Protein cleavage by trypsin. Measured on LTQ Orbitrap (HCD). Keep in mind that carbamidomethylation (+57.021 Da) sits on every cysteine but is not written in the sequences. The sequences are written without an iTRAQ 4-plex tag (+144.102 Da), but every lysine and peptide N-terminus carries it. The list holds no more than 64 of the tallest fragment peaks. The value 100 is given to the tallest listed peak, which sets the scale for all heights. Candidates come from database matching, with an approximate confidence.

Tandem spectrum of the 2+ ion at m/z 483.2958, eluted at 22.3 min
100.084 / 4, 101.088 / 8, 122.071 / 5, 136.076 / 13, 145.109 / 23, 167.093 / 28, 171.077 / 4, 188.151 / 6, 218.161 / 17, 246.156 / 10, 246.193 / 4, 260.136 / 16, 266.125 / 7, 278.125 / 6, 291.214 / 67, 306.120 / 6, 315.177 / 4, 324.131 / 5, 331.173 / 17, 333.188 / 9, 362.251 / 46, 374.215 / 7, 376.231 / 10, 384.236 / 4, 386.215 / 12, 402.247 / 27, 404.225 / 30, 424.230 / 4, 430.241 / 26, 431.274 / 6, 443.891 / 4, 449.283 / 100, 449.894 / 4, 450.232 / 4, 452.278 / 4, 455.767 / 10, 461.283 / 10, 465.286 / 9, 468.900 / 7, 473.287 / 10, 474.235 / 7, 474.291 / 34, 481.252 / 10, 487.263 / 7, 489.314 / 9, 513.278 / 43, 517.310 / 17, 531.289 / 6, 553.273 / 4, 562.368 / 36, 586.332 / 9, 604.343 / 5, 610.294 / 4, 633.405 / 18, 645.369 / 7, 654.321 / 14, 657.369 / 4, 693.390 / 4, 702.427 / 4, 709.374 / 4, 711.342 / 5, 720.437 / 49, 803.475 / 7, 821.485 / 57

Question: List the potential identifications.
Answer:
#1 TSALSAK (0.99)

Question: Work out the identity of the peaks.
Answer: 145.109 (tag ion), 218.161 (a1), 246.156 (b1), 291.214 (y1), 315.177 (b2-H2O), 333.188 (b2), 362.251 (y2), 376.231 (a3), 386.215 (b3-H2O), 404.225 (b3), 431.274 (y3-H2O), 449.283 (y3), 474.291 (p-H2O²⁺), 489.314 (a4), 517.310 (b4), 562.368 (y4), 586.332 (b5-H2O), 604.343 (b5), 633.405 (y5), 657.369 (b6-H2O), 702.427 (y6-H2O), 720.437 (y6)

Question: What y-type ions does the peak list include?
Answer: y1, y2, y3, y4, y5 and y6.

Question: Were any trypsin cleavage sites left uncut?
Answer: None.